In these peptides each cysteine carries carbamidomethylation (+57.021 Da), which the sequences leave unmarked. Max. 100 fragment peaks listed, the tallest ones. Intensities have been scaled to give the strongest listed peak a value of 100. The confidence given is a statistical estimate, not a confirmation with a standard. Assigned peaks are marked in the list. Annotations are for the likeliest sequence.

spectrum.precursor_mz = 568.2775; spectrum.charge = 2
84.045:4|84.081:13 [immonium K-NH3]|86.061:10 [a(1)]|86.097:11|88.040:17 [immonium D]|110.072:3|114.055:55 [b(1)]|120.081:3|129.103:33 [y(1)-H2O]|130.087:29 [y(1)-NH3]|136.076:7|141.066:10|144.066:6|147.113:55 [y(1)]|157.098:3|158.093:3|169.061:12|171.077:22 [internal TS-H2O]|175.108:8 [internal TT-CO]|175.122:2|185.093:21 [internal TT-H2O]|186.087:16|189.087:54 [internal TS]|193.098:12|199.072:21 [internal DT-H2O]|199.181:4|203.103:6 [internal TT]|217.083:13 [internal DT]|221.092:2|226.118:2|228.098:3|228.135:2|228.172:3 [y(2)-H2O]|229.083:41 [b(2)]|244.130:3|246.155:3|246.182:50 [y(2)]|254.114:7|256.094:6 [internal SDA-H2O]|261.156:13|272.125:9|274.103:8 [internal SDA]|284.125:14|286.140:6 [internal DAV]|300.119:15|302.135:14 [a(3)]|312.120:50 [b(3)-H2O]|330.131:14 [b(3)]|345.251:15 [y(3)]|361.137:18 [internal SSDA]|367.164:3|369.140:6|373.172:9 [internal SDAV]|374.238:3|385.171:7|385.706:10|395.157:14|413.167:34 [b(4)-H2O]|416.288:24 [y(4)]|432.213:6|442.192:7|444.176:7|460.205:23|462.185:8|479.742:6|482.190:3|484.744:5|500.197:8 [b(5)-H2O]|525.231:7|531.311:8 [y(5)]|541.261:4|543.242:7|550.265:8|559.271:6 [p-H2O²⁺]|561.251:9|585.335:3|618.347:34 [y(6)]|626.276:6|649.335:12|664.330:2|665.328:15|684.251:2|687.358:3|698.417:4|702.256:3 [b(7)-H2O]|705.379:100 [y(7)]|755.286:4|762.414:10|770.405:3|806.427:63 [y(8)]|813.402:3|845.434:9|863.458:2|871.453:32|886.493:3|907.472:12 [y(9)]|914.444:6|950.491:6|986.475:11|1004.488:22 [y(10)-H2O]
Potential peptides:
1) [Acetyl]-ADTTSSDAVVK 99%
Mods: acetylation on the N-terminus; Chemical formula: C46H78N12O21; Explained intensity: 67%; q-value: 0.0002; From protein: Biotin carboxylase (SMACR_09567, A0A8S8ZG96); Protein positions: 2-12; Organism: Sordaria macrospora

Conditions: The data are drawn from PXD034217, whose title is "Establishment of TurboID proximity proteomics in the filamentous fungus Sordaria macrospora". The sample is from Sordaria macrospora. The sample: material: mycelium; medium: Sordaria Westergaard's medium with 50 nM biotin and 40 mg/L arginine; time: 4 days growth; treatment: biotin boost 10 µM, 30 min; extract: biotin affinity purification (Strep-Tactin). The peptides result from digestion with trypsin. Run on Q Exactive HF. Where isotope peaks gave a fragment's charge, it was converted to its singly charged m/z.